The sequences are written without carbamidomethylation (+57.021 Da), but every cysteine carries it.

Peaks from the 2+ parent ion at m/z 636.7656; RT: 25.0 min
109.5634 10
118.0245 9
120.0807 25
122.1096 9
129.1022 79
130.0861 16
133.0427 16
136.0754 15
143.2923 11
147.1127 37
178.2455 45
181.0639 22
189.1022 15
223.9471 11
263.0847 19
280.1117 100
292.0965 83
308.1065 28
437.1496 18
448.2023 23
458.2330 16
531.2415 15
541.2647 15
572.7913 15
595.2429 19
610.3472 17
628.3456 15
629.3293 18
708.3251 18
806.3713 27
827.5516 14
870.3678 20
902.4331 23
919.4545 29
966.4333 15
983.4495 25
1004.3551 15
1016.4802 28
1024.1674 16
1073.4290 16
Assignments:
| m/z | ion |
|---|---|
| 147.11 | y1 +K |
| 448.20 | y4 +N(+0.98)GE |
| 595.24 | y5 +M(+15.99) |
| 708.33 | y6 +I |
| 308.11 | b2 +CF |
| 437.15 | b3 +E |
| 129.10 | y1-H2O |
| 130.09 | y1-NH3 |
| 531.24 | y5-CH4SO |
| 133.04 | a1 |
| 280.11 | a2 |
| 120.08 | immonium F |
Peptide: CFEQIM(+15.99)N(+0.98)GEK, fairly high
Modified residues: oxidation on M6 and deamidation on N7
Matched intensity: 41%
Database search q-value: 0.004
Protein: Biosynthetic peptidoglycan transglycosylase (mtgA, A0AAD1BK88)
Order not fixed by the main ion series: C1-F2, N7-E9

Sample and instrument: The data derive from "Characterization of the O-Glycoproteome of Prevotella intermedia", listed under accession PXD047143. The sample was prepared from Prevotella intermedia ATCC 25611 = DSM 20706. The sample: strain: ATCC 25611. The protease used was trypsin. Recorded on Orbitrap Fusion Lumos.